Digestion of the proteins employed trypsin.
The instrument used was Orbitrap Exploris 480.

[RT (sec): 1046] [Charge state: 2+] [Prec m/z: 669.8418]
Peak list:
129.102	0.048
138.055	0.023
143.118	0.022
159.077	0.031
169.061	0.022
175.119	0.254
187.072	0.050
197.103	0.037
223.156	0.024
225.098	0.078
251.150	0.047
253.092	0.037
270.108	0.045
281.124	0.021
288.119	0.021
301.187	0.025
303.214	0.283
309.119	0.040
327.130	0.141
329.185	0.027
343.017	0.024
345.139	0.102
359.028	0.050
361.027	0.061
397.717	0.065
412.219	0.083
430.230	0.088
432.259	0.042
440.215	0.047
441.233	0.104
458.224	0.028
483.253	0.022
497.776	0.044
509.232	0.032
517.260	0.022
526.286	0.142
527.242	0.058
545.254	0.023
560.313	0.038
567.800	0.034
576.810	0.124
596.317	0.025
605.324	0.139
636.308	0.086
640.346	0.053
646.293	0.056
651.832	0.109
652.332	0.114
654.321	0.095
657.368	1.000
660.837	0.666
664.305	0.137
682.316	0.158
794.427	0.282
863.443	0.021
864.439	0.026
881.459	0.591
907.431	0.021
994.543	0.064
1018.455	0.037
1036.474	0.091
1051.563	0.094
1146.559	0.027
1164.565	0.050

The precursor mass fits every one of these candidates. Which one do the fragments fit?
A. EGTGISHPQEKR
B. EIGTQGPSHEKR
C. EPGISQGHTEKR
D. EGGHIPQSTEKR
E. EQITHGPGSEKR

A
Per candidate, the matched b and y ions number 24 for A, 7 for B, 7 for C, 9 for D and 7 for E.

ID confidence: 99%
Fragment matches: y1 = 175.119, y2 = 303.214, y3 = 432.259, y4 = 560.313, y5 = 657.368, y6 = 794.427, y6++ = 397.717, y7 = 881.459, y7++ = 441.233, y8 = 994.543, y8++ = 497.776, y9 = 1051.563, y9++ = 526.286, y10++ = 576.810, y11++ = 605.324, b2 = 187.072, b3 = 288.119, b4 = 345.139, b5 = 458.224, b6 = 545.254, b7 = 682.316, b9 = 907.431, b10 = 1036.474, b11 = 1164.565, y5-NH3 = 640.346, y7-H2O = 863.443, y7-NH3 = 864.439, y10-H2O++ = 567.800, y11-H2O++ = 596.317, b2-H2O = 169.061, b3-H2O = 270.108, b4-H2O = 327.130, b5-H2O = 440.215, b6-H2O = 527.242, b7-H2O = 664.305, b10-H2O = 1018.455, b11-H2O = 1146.559, a2 = 159.077, a5 = 430.230, a6 = 517.260, a7 = 654.321, parent-H2O++ = 660.837, internal SH-CO = 197.103, internal SH = 225.098, internal PQEK = 483.253